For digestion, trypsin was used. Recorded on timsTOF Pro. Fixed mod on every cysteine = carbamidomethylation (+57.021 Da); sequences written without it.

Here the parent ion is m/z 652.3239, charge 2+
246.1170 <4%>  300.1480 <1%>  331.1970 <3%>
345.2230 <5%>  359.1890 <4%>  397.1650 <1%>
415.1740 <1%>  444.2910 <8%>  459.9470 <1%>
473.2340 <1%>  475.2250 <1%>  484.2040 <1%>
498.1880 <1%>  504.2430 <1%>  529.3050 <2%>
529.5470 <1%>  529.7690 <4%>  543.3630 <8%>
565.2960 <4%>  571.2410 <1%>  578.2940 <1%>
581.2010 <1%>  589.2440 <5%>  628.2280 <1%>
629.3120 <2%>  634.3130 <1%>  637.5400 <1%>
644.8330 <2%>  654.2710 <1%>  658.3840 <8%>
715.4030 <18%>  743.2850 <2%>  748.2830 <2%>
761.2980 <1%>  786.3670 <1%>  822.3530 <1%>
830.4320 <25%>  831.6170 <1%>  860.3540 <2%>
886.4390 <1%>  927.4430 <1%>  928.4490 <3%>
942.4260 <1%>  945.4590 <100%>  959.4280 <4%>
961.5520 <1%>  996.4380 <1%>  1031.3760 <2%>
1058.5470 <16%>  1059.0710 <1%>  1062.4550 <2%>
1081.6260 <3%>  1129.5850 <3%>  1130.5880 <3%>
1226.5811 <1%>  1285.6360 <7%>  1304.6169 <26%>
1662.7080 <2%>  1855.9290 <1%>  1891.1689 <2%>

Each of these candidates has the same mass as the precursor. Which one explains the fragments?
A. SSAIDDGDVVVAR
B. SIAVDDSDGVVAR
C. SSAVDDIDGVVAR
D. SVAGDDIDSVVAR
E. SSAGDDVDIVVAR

The answer is A.

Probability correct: 0.99
Fragment ions:
945.46,y9
830.43,y8
715.40,y7
1058.55,y10
444.29,y4
658.38,y6
543.36,y5
345.22,y3
589.24,b6
359.19,b4
959.43,b10
529.77,y10^2
565.30,y11^2
928.45,y9-17
1130.59,y11 iso1
1129.59,y11
331.20,a4
860.35,b9
743.29,b8-18
761.30,b8
571.24,b6-18
473.23,y9^2
927.44,y9-18